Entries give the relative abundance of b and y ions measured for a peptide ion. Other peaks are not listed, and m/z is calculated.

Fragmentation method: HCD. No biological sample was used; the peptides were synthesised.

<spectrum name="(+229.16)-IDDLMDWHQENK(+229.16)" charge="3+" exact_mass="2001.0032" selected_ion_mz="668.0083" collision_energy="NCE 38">
<mz>343.254 376.276 442.743 458.281 490.319 535.783 573.308 593.296 619.361 628.303 686.392 692.332 747.420 817.433 884.479 932.460 1118.539</mz>
<intensity>999 140 140 60 749 50 180 10 250 20 100 30 290 70 60 490 70</intensity>
<annotation>"b(1)" "y(1)" "y(5)++" "b(2)" "y(2)" "y(6)++" "b(3)" "y(7)++" "y(3)" "b(8)++" "b(4)" "b(9)++" "y(4)" "b(5)" "y(5)" "b(6)" "b(7)"</annotation>
</spectrum>

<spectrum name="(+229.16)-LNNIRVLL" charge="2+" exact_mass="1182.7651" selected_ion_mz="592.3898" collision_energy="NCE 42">
<mz>132.102 245.186 343.254 344.254 420.766 421.266 457.297 470.301 500.355 526.843 571.340 613.440 684.424 727.482 841.525</mz>
<intensity>90 140 290 30 859 290 320 150 100 110 999 80 270 60 230</intensity>
<annotation>"y(1)" "y(2)" "b(1)" "y(3)" "b(5)++" "y(7)++" "b(2)" "b(6)++" "y(4)" "b(7)++" "b(3)" "y(5)" "b(4)" "y(6)" "y(7)"</annotation>
</spectrum>

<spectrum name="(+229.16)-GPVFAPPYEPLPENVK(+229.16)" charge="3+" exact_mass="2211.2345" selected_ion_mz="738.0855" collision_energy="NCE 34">
<mz>287.192 376.276 408.245 464.787 475.344 483.313 513.313 589.387 630.381 701.418 718.430 756.419 798.471 815.482 928.567 1025.619 1058.587 1187.630 1397.767</mz>
<intensity>30 250 569 20 90 80 80 250 300 999 100 130 70 749 30 260 40 240 50</intensity>
<annotation>"b(1)" "y(1)" "y(5)++" "y(6)++" "y(2)" "b(3)" "y(7)++" "y(3)" "b(4)" "b(5)" "y(4)" "y(11)++" "b(6)" "y(5)" "y(6)" "y(7)" "b(8)" "b(9)" "b(11)"</annotation>
</spectrum>

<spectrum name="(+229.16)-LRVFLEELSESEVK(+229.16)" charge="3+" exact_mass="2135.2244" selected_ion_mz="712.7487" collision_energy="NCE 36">
<mz>250.181 343.254 346.213 373.250 376.276 429.792 475.344 494.313 499.355 558.834 598.424 604.387 615.376 658.892 691.419 723.414 745.492 766.930 819.445 820.461 831.451 858.576 880.985 907.493 987.619 1020.577 1116.661 1149.620 1229.745 1316.778 1445.820 1532.852 1661.895</mz>
<intensity>60 50 20 60 899 70 699 370 20 999 20 380 549 480 939 440 30 220 20 340 240 40 60 609 110 140 370 70 100 60 60 10 40</intensity>
<annotation>"b(2)++" "b(1)" "y(4)++" "b(4)++" "y(1)" "b(5)++" "y(2)" "b(6)++" "b(2)" "b(7)++" "b(3)" "y(3)" "b(8)++" "b(9)++" "y(4)" "b(10)++" "b(4)" "b(11)++" "y(12)++" "y(5)" "b(12)++" "b(5)" "b(13)++" "y(6)" "b(6)" "y(7)" "b(7)" "y(8)" "b(8)" "b(9)" "b(10)" "b(11)" "b(12)"</annotation>
</spectrum>

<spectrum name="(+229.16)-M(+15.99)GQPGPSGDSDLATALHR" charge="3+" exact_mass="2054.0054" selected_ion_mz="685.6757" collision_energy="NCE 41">
<mz>175.119 299.177 312.178 377.206 425.262 434.227 496.299 562.286 597.347 659.338 668.384 716.360 781.468 896.495 900.445 957.466 983.527 1098.554 1155.575 1242.607 1339.660</mz>
<intensity>430 20 160 120 130 180 180 999 290 20 370 280 240 80 10 10 120 30 70 50 20</intensity>
<annotation>"y(1)" "y(5)++" "y(2)" "b(1)" "y(3)" "b(2)" "y(4)" "b(3)" "y(5)" "b(4)" "y(6)" "b(5)" "y(7)" "y(8)" "b(7)" "b(8)" "y(9)" "y(10)" "y(11)" "y(12)" "y(13)"</annotation>
</spectrum>

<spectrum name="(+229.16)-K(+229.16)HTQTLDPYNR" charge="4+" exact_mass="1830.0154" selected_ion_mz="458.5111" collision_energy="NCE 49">
<mz>175.119 242.167 275.143 275.850 289.162 294.218 318.536 362.747 413.271 452.225 477.300 527.824 549.278 587.428 664.305</mz>
<intensity>749 130 90 100 200 330 30 739 350 390 310 60 999 140 30</intensity>
<annotation>"y(1)" "b(2)+++" "y(4)++" "b(3)+++" "y(2)" "b(1)++" "b(4)+++" "b(2)++" "b(3)++" "y(3)" "b(4)++" "b(5)++" "y(4)" "b(1)" "y(5)"</annotation>
</spectrum>

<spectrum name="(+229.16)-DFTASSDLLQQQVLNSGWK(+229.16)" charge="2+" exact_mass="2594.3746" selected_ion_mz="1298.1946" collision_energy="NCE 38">
<mz>345.197 376.276 492.266 562.355 593.313 619.377 664.350 706.409 751.382 820.451 838.414 933.536 953.441 1032.604 1066.525 1160.662 1179.609 1288.721 1307.668 1435.727</mz>
<intensity>619 669 270 240 380 410 360 430 200 410 70 420 999 180 350 60 250 70 120 50</intensity>
<annotation>"b(1)" "y(1)" "b(2)" "y(2)" "b(3)" "y(3)" "b(4)" "y(4)" "b(5)" "y(5)" "b(6)" "y(6)" "b(7)" "y(7)" "b(8)" "y(8)" "b(9)" "y(9)" "b(10)" "b(11)"</annotation>
</spectrum>

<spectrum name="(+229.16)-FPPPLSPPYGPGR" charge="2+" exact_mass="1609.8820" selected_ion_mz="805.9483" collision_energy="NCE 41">
<mz>175.119 232.140 323.669 329.193 372.195 377.239 386.215 415.711 520.780 549.278 569.306 571.344 617.833 646.331 743.383 830.416 868.513 943.500 1040.552 1137.605 1234.658</mz>
<intensity>140 10 40 100 250 999 170 20 50 60 300 20 20 230 639 330 20 130 470 260 460</intensity>
<annotation>"y(1)" "y(2)" "y(6)++" "y(3)" "y(7)++" "b(1)" "y(4)" "y(8)++" "y(10)++" "y(5)" "y(11)++" "b(3)" "y(12)++" "y(6)" "y(7)" "y(8)" "b(6)" "y(9)" "y(10)" "y(11)" "y(12)"</annotation>
</spectrum>

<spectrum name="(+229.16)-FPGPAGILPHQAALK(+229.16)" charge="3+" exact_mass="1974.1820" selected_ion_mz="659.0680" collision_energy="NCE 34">
<mz>376.276 377.239 448.779 489.360 497.306 531.313 553.848 560.397 608.856 631.434 672.885 699.403 708.404 743.922 756.424 759.493 799.983 869.508 896.552 982.592 993.604</mz>
<intensity>411 529 353 353 999 118 147 529 264 940 323 88 206 88 558 617 294 558 176 676 382</intensity>
<annotation>"y(1)" "b(1)" "y(6)++" "y(2)" "y(7)++" "b(3)" "y(8)++" "y(3)" "b(10)++" "y(4)" "b(11)++" "b(5)" "b(12)++" "b(13)++" "b(6)" "y(5)" "y(14)++" "b(7)" "y(6)" "b(8)" "y(7)"</annotation>
</spectrum>

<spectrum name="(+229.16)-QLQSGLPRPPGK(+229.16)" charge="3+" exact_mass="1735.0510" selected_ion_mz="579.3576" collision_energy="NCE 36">
<mz>265.679 314.205 358.229 376.276 433.297 440.782 471.313 497.324 525.835 530.350 555.335 569.351 599.371 627.403 633.380 680.899 686.403 689.922 743.425 856.509 880.557 953.562 1050.662 1109.663 1137.694 1265.753 1378.837</mz>
<intensity>110 470 370 110 100 110 170 30 70 340 579 160 150 999 200 20 80 559 390 420 80 30 30 40 70 40 20</intensity>
<annotation>"y(3)++" "y(4)++" "b(1)" "y(1)" "y(2)" "y(6)++" "b(2)" "y(7)++" "y(8)++" "y(3)" "b(8)++" "y(9)++" "b(3)" "y(4)" "y(10)++" "b(11)++" "b(4)" "y(11)++" "b(5)" "b(6)" "y(6)" "b(7)" "y(8)" "b(8)" "y(9)" "y(10)" "y(11)"</annotation>
</spectrum>

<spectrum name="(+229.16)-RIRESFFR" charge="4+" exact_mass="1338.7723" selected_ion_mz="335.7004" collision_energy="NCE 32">
<mz>175.119 193.639 219.157 235.132 250.181 262.171 291.182 322.187 328.232 340.205 386.271 389.228 392.753 421.219 436.269 469.256 477.761 499.355 509.803 556.288 583.338 685.330</mz>
<intensity>440 110 40 10 20 100 90 999 30 20 20 40 50 50 30 250 150 30 20 230 50 90</intensity>
<annotation>"y(1)" "b(1)++" "b(3)+++" "y(3)++" "b(2)++" "b(4)+++" "b(5)+++" "y(2)" "b(3)++" "b(6)+++" "b(1)" "b(7)+++" "b(4)++" "y(6)++" "b(5)++" "y(3)" "y(7)++" "b(2)" "b(6)++" "y(4)" "b(7)++" "y(5)"</annotation>
</spectrum>